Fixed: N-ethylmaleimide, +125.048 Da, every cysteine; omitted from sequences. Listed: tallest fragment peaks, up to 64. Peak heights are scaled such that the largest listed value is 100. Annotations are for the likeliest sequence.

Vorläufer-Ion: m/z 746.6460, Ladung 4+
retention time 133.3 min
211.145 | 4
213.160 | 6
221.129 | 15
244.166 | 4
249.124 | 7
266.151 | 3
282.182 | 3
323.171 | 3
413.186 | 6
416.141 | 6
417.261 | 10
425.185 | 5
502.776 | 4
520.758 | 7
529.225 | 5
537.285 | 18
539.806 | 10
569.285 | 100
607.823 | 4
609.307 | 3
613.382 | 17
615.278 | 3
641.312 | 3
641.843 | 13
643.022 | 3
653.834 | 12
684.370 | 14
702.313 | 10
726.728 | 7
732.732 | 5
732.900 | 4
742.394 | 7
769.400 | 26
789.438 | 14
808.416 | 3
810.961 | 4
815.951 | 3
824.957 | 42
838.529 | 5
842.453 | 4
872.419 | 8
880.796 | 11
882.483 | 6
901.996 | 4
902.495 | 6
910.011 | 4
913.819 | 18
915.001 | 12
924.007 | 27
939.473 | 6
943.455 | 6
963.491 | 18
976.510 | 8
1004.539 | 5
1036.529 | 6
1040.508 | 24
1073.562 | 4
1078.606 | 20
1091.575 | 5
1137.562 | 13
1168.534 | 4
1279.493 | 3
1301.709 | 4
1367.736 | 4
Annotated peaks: 211.15 internal PL; 266.15 internal PPA; 282.18 internal PLA; 323.17 internal PPAG; 417.26 b3; 520.76 y10 2+; 537.29 y11-CH4SO 2+; 569.29 y11 2+; 613.38 b5; 615.28 y5; 684.37 b12 2+; 702.31 y6; 732.90 b13 2+; 742.39 parent-NH3 4+; 789.44 b14 2+; 808.42 y8-CH4SO; 815.95 b15-H2O 2+; 824.96 b15 2+; 838.53 b7; 872.42 y8; 915.00 b17-H2O 2+; 924.01 b17 2+; 943.46 y9; 976.51 y10-CH4SO; 1040.51 y10; 1073.56 y11-CH4SO; 1137.56 y11; 1367.74 b12
Best candidate: FIRPVPKPSSEEPLAPTPPAGISAYM(ox)SK - high
Theoretical neutral mass: 2982.5525 Da
Error: +0.8 ppm
Share of listed intensity explained: 58%
Cleavages seen: 13 of 27
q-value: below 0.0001

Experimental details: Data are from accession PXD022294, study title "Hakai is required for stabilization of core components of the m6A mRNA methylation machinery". The sample was obtained from Drosophila melanogaster. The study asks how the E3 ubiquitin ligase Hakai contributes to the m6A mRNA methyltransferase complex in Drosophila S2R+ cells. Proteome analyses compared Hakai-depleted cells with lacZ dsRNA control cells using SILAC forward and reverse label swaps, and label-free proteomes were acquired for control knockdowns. Experimental condition: strain: S2R+; material: cells; genotype: control knockdown (lacZ dsRNA). The proteins underwent trypsin digestion. Fragmentation by HCD; spectra measured on Q Exactive Plus.